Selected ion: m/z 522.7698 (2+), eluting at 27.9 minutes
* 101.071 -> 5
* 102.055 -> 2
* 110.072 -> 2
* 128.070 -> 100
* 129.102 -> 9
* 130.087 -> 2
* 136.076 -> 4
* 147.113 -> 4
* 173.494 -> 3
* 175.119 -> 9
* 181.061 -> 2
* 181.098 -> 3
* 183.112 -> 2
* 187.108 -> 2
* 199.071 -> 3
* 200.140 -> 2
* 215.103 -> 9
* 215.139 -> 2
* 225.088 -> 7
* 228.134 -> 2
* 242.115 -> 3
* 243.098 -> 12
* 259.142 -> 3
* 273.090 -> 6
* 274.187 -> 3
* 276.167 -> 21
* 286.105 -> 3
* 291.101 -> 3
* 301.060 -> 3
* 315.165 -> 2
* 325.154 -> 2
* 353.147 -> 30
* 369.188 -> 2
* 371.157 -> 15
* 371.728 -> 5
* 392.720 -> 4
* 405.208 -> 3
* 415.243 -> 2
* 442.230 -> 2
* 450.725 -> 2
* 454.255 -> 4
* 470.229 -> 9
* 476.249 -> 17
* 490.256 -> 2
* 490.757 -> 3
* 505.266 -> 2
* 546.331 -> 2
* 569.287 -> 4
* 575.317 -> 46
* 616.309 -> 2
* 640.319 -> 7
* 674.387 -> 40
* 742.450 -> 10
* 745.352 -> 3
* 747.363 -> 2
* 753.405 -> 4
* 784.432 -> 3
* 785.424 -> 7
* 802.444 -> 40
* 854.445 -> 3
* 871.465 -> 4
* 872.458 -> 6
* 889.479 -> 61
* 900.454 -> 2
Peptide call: (ac)-EAAAALEATR (very likely)
Chemical formula: C43H73N13O17
Calculated monoisotopic mass: 1043.5247 Da
Matched intensity: 24%
Source protein: Transmembrane protein 191 (Tmem191, Q9JJB1)
Location: 183-192
Protein's organism: Mus musculus
Residues whose order the peaks leave open: E1-A2, A3-L6, E7-A8
Ion assignments:
immonium E	102.055
y1	175.119
a2	215.103
b2-18	225.088
b2	243.098
y2-17	259.142
y2	276.167
y8-18^2	392.720
y4	476.249
b6	569.287
y8-18	784.432
y8-17	785.424
y8	802.444

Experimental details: Sample source (organism): Mus musculus. Recorded for this sample: material: CD4+ T cells. The digestion used trypsin. Analysis was carried out on Orbitrap Fusion.